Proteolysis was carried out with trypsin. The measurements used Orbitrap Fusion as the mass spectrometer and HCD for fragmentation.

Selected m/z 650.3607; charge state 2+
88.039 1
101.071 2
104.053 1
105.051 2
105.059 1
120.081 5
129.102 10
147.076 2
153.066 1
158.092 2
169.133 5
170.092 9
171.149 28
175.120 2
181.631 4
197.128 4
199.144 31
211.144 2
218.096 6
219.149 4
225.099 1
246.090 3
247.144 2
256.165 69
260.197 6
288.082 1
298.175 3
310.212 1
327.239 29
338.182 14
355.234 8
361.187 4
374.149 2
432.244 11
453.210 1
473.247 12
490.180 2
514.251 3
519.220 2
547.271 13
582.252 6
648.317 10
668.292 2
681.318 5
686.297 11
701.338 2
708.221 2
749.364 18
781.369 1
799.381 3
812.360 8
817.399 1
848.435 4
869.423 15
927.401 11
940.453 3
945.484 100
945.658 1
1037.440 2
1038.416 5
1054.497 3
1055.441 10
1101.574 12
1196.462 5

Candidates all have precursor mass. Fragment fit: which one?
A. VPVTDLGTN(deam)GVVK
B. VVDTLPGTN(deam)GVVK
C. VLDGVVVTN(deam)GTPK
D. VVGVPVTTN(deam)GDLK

D; VVGVPVTTN(deam)GDLK. b and y ions matched to peaks: 2 for A, 3 for B, 0 for C and 12 for D.

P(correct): 0.99
Peak annotations:
- imm D, 88.039
- y1-H2O, 129.102
- int VP-CO, 169.133
- a2, 171.149
- int VP, 197.128
- b2, 199.144
- b3, 256.165
- y2, 260.197
- int N(deam)GD, 288.082
- int PVT, 298.175
- a4, 327.239
- b4, 355.234
- y4, 432.244
- y9^2, 473.247
- int PVTTN(deam), 514.251
- y5, 547.271
- y6, 648.317
- y7, 749.364
- y8, 848.435
- y9, 945.484
- y11, 1101.574